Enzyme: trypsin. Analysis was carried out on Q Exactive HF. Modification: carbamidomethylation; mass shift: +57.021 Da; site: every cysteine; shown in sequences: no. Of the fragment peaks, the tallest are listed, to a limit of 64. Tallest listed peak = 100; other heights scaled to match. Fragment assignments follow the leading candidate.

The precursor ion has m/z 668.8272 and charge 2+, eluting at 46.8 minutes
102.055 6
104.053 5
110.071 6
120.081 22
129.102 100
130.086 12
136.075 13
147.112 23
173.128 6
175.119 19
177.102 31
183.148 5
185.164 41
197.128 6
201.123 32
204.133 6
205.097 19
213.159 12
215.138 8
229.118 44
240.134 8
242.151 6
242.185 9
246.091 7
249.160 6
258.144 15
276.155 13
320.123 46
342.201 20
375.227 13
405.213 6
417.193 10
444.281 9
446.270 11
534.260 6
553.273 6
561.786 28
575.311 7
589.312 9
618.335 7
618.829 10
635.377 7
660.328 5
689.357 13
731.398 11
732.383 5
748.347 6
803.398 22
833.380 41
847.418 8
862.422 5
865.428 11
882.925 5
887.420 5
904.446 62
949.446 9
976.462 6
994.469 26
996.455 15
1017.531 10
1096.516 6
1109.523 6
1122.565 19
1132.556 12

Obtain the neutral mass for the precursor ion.
It comes to 1335.640 Da, via (m/z − 1.00728) × 2.

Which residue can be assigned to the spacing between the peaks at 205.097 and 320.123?
The spacing comes out at 115.026. That corresponds to aspartate (D), residue mass 115.027.

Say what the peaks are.
mz,ion
175.119,y1 +R
446.270,y4 +ATV
575.311,y5 +E
689.357,y6 +N
803.398,y7 +N
904.446,y8 +T
1017.531,y9 +I
1132.556,y10 +D
205.097,b2 +GF
320.123,b3 +D
887.420,y8-NH3
177.102,a2
102.055,Imm-E
120.081,Imm-F

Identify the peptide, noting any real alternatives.
1. GFDITNNEATVR | 0.99
Probable co-eluting peptide: VLKEDDFLVEK, 2+, precursor 667.86. Ions: y1 147.112, b2 213.159, y2 276.155, y5 635.377, b7 847.418, y7 865.428, y8 994.469, y9 1122.565